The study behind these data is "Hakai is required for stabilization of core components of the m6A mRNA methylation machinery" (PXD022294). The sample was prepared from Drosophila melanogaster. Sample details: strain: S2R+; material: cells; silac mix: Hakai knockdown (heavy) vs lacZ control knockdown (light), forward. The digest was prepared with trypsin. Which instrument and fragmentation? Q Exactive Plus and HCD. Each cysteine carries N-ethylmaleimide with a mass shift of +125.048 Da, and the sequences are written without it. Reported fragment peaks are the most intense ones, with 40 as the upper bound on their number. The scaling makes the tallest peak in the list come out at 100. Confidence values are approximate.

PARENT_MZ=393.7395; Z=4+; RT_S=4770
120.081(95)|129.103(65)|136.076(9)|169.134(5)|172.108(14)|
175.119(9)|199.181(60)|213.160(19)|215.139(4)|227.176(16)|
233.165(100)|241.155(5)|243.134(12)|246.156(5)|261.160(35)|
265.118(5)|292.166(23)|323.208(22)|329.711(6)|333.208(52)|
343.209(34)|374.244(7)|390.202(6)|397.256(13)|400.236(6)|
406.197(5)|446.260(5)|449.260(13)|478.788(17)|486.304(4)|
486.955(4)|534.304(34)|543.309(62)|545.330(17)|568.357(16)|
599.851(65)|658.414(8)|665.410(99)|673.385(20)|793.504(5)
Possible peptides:
1. IIFLEYKPPKPAR [near certain]
Explained intensity: 86%
Bond coverage: 11 of 12
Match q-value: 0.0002
Organism: Drosophila melanogaster
Order not fixed by the main ion series: P9-K10
Ion assignments:
* 120.081 = immonium F
* 136.076 = immonium Y
* 172.108 = y3^2
* 175.119 = y1
* 199.181 = a2
* 215.139 = int(LE-28)
* 227.176 = b2
* 233.165 = int(IF-28)
* 243.134 = int(LE)
* 246.156 = y2
* 261.160 = int(IF)
* 292.166 = int(YK)
* 323.208 = int(KPP)
* 333.208 = y6^2
* 343.209 = y3
* 374.244 = b3
* 390.202 = int(FLE)
* 397.256 = y7^2
* 400.236 = y10^3
* 406.197 = int(LEY)
* 449.260 = y11^3
* 478.788 = y8^2
* 486.955 = y12^3
* 534.304 = y9-18^2
* 543.309 = y9^2
* 568.357 = y5
* 599.851 = y10^2
* 665.410 = y6
* 673.385 = y11^2
* 793.504 = y7